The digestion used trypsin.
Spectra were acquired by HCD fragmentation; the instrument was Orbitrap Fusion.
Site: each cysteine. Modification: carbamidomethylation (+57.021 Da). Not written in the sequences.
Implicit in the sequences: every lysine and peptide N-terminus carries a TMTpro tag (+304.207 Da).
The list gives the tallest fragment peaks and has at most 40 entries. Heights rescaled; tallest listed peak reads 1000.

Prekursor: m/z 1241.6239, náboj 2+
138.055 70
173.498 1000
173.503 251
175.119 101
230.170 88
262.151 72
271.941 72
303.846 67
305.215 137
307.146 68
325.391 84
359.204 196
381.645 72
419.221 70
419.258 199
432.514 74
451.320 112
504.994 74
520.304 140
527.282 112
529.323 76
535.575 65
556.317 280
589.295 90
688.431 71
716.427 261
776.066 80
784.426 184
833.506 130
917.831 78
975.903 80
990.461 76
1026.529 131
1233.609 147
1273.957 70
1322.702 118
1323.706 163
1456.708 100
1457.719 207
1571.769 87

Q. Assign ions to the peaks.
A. 175.119 [y1] | 262.151 [y2] | 305.215 [cleaved tag] | 359.204 [y3] | 419.258 [b1] | 556.317 [b2] | 589.295 [y5] | 784.426 [b4] | 990.461 [y8] | 1026.529 [b6] | 1456.708 [y12]

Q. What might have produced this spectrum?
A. NHLDQNPQLQWNTTEPSR (high, 99%)

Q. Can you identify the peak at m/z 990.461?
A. The ion y8 accounts for m/z 990.461: the last 8 residues (WNTTEPSR), charge 1+.

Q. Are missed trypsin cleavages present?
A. None present.

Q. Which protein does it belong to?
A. Gamma-aminobutyric acid type B receptor subunit 2 (Gabbr2, O88871), residues 855 to 872.